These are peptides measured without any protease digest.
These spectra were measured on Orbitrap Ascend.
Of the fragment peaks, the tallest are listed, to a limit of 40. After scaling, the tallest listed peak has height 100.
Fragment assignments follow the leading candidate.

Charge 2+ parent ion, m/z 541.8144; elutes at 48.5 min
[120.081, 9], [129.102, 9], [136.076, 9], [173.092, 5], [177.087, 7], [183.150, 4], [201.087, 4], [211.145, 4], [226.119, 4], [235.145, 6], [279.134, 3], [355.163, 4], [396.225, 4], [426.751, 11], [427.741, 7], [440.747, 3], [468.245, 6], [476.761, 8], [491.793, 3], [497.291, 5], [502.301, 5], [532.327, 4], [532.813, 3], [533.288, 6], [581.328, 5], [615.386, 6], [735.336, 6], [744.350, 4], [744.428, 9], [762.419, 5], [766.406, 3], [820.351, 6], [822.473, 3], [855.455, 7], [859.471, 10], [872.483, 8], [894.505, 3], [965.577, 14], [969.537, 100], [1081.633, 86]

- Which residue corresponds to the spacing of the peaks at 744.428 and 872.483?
  The match is glutamine (Q): gap 128.055, residue mass 128.059.

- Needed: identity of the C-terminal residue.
  A (alanine).

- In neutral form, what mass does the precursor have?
  Computed: 1081.614 Da. Method: (m/z − 1.00728) × 2.

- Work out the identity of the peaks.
  502.301 y_5
615.386 y_6
744.428 y_7
872.483 y_8
969.537 y_9
211.145 b_2
468.245 b_4
581.328 b_5
894.505 b_8
497.291 b_9++
855.455 y_8-NH3
427.741 y_8-H2O++
476.761 y_9-NH3++
183.150 a_2
532.813 precursor-H2O++
226.119 int. PQ
355.163 int. PQE

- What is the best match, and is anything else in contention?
  * LPQEIKANVA, 0.99

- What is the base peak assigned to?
  m/z 969.537, ion y_9, the last 9 residues (PQEIKANVA), charge 1+.

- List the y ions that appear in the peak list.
  y5, y6, y7, y8 and y9.